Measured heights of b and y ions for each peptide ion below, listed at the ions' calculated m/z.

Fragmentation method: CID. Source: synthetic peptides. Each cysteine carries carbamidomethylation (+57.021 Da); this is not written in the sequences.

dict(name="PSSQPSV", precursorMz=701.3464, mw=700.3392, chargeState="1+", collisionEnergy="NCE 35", mz=np.array([272.124,302.171,400.183,430.230,497.235,517.262,584.267,604.294]), i=np.array([200,2600,10000,300,700,200,900,200]), ion=["b(3)","y(3)","b(4)","y(4)","b(5)","y(5)","b(6)","y(6)"])

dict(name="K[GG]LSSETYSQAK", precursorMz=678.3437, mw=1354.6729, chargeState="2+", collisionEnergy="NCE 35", mz=np.array([218.150,298.656,346.208,356.229,433.241,443.261,462.227,500.733,530.293,557.275,569.772,596.304,605.291,659.336,697.352,760.384,826.394,913.426,923.447,1000.458,1010.479,1113.542,1138.537,1209.575]), i=np.array([400,300,300,3301,1400,1600,100,200,500,900,600,1400,200,1100,1300,600,900,2600,1000,10000,400,500,700,800]), ion=["y(2)","y(5) 2+","y(3)","b(2)","y(4)","b(3)","b(7) 2+","y(9) 2+","b(4)","y(10) 2+","b(9) 2+","y(5)","b(10) 2+","b(5)","y(6)","b(6)","y(7)","y(8)","b(7)","y(9)","b(8)","y(10)","b(9)","b(10)"])

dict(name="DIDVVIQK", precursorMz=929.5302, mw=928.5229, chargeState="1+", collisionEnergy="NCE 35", mz=np.array([275.171,344.145,388.255,443.214,487.324,542.282,586.392,655.366,701.419,783.425,814.503]), i=np.array([400,4199,4099,6699,2700,10000,4800,3701,1700,1000,2000]), ion=["y(2)","b(3)","y(3)","b(4)","y(4)","b(5)","y(5)","b(6)","y(6)","b(7)","y(7)"])

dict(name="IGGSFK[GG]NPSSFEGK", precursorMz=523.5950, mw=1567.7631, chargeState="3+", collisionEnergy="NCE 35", mz=np.array([171.113,204.134,228.134,315.166,333.177,352.690,376.185,409.711,433.206,458.238,462.235,480.245,501.754,545.270,554.275,567.277,618.804,627.809,654.309,671.325,683.325,699.836,704.373,711.836,728.347,751.362,818.416,865.405]), i=np.array([700,1400,400,800,200,400,10000,1200,2000,800,1400,2000,3201,1899,1000,4500,800,1899,1801,1000,1400,6001,1899,600,9800,6802,3701,900]), ion=["b(2)","y(2)","b(3)","b(4)","y(3)","b(6) 2+","y(7) 2+","b(7) 2+","y(8) 2+","b(8) 2+","b(5)","y(4)","b(9) 2+","b(10) 2+","y(9) 2+","y(5)","b(11) 2+","y(10) 2+","y(6)","y(11) 2+","b(12) 2+","y(12) 2+","b(6)","b(13) 2+","y(13) 2+","y(7)","b(7)","y(8)"])